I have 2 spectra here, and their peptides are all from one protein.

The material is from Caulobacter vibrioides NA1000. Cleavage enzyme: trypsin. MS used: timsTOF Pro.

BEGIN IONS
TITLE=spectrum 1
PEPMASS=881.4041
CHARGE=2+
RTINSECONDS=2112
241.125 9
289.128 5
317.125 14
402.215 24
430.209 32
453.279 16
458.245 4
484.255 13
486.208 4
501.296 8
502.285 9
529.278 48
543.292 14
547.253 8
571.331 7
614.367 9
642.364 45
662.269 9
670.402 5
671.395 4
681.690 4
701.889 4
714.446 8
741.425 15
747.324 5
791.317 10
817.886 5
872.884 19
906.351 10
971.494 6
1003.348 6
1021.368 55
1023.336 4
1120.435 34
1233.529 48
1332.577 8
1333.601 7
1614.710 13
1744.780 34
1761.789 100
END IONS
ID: AGGMIVLVDDEDRENE
Estimated probability: 99%
What each peak is:
mz,ion
547.25,y4
662.27,y5
791.32,y6
906.35,y7
1021.37,y8
1120.44,y9
1233.53,y10
1332.58,y11
317.13,b4
430.21,b5
529.28,b6
642.36,b7
741.43,b8
971.49,b10
1003.35,y8-H2O
402.22,a5
614.37,a7
872.88,prec-NH3 2+
1761.79,prec

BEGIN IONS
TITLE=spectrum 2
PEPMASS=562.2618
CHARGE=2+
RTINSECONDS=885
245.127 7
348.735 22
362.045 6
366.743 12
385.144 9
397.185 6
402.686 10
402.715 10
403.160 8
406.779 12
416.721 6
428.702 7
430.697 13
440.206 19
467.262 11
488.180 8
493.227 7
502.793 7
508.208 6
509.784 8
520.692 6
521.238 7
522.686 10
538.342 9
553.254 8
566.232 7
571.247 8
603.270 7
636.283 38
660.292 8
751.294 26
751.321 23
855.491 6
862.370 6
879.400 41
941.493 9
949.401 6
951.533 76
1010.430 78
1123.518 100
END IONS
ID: IMKDDGSMAR
Estimated probability: 99%
What each peak is:
mz,ion
521.24,y5
636.28,y6
751.29,y7
879.40,y8
440.21,y8 2+
1010.43,y9
245.13,b2
603.27,b5
660.29,b6
949.40,b9
862.37,y8-NH3
553.25,prec-H2O 2+
1123.52,prec

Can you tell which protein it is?
Multifunctional fusion protein (ribA, A0A0H3C6U2).

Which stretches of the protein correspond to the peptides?
AGGMIVLVDDEDRENE (13-28), IMKDDGSMAR (163-172).

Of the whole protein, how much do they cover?
They account for 26 of the protein's 400 residues (6%).